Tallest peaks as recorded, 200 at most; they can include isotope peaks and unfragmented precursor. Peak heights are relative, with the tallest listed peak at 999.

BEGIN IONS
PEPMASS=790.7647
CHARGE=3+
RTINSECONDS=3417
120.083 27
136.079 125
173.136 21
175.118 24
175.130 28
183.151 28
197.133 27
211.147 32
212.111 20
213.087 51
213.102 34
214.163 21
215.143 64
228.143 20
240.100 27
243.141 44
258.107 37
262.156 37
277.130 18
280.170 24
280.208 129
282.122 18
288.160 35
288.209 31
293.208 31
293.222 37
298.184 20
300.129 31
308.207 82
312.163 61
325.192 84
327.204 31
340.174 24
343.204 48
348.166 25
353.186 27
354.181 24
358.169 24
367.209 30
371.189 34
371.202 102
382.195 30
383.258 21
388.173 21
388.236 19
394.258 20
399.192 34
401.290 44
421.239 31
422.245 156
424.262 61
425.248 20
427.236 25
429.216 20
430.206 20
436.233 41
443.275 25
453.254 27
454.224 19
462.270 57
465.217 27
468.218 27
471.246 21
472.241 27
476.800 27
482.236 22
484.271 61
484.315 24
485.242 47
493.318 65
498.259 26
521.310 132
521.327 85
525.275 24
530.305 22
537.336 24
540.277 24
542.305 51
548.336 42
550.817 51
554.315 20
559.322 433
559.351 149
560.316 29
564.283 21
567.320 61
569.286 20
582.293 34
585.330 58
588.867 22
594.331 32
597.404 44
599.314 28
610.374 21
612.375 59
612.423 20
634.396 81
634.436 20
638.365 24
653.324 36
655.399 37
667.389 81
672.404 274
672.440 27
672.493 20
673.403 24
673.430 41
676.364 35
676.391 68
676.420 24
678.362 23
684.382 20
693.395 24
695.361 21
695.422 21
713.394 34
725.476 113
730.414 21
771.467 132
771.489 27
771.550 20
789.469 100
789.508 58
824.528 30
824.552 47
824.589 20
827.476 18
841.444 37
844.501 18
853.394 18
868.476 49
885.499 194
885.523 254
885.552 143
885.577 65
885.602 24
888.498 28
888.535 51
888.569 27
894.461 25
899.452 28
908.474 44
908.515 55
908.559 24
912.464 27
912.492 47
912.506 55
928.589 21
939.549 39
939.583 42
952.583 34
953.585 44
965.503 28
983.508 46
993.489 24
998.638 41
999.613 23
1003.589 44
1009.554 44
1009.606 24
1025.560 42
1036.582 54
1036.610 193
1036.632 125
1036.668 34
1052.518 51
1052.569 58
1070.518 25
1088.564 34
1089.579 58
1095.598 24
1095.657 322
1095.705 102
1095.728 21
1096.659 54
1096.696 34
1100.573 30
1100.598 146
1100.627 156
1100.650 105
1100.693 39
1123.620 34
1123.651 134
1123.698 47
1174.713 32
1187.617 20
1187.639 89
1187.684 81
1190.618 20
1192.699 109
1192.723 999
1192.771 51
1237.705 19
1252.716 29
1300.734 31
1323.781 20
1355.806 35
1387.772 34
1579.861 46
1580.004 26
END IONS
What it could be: {"IEQLTQQAASISPDVIQM(ox)LLR": "99%"}
Molecular formula: C102H176N28O34S; Calculated mass: 2369.2624 Da; Precursor error: +4.1 ppm; Explained intensity: 18%; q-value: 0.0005; Observed mass: 2369.272 Da; Order taken from the database: I1-E2, V15-I16
Labelled peaks: 175.118 -> y1 +R; 288.209 -> y2 +L; 401.290 -> y3 +L; 548.336 -> y4 +M(ox); 676.391 -> y5 +Q; 888.535 -> y7 +VI; 1003.589 -> y8 +D; 1100.627 -> y9 +P; 550.817 -> y9^2; 1187.639 -> y10 +S; 594.331 -> y10^2; 1300.734 -> y11 +I; 1387.772 -> y12 +S; 243.141 -> b2 +IE; 371.189 -> b3 +Q; 484.271 -> b4 +L; 585.330 -> b5 +T; 713.394 -> b6 +Q; 841.444 -> b7 +Q; 912.492 -> b8 +A; 983.508 -> b9 +A; 1070.518 -> b10 +S; 725.476 -> y6-CH4SO; 824.552 -> y7-CH4SO; 939.583 -> y8-CH4SO; 1036.632 -> y9-CH4SO; 542.305 -> y9-NH3^2; 1123.651 -> y10-CH4SO; 1323.781 -> y12-CH4SO; 353.186 -> b3-H2O; 354.181 -> b3-NH3; 567.320 -> b5-H2O; 695.361 -> b6-H2O; 894.461 -> b8-H2O; 965.503 -> b9-H2O; 1052.518 -> b10-H2O; 215.143 -> a2; 343.204 -> a3

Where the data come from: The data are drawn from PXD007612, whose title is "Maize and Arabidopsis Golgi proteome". Species in the dataset: Arabidopsis thaliana and Zea mays. The study compares the proteomes of ER and Golgi membranes isolated by flotation centrifugation from etiolated maize coleoptiles and young Arabidopsis leaves, focusing on cell wall synthesis enzymes. Maize Golgi membranes were further separated by free-flow electrophoresis into fractions to examine how the proteins are distributed across them. The peptides come from proteins digested with trypsin. Instrument | TripleTOF 5600.